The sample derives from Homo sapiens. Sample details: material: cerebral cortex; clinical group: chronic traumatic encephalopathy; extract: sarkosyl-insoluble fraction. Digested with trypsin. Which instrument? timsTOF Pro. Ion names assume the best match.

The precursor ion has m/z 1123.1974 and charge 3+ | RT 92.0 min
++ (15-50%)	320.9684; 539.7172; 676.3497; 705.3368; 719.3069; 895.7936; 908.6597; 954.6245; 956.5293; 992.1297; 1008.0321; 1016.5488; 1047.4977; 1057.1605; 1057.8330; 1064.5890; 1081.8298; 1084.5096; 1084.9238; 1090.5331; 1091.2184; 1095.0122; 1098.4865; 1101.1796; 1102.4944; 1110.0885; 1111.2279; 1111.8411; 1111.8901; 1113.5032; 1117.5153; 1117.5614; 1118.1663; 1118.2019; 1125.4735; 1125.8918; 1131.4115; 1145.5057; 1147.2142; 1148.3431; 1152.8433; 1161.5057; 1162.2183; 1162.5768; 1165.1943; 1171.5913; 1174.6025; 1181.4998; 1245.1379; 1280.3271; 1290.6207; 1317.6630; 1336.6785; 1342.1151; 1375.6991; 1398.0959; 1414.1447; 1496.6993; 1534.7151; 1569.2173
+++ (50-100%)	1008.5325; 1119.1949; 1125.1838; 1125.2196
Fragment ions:
1016.55 y10-H2O
1117.52 precursor-NH3³⁺
1174.60 y12-H2O
Best hit: EAESC[+71.0371]DC[+71.0371]LQGFQLTHSLGGGTGSGMGTLLISK[+27.9949]
How sure: 10%
Alternative assignments: [+27.9949]-EAESC[+71.0371]DC[+71.0371]LQGFQLTHSLGGGTGSGMGTLLISK (10%); [+27.9949]-EAESC[+71.0371]DC[+71.0371]LQGFQLTHSLGGGTGSGMGTLLLSK (10%); another sequence or form (70%)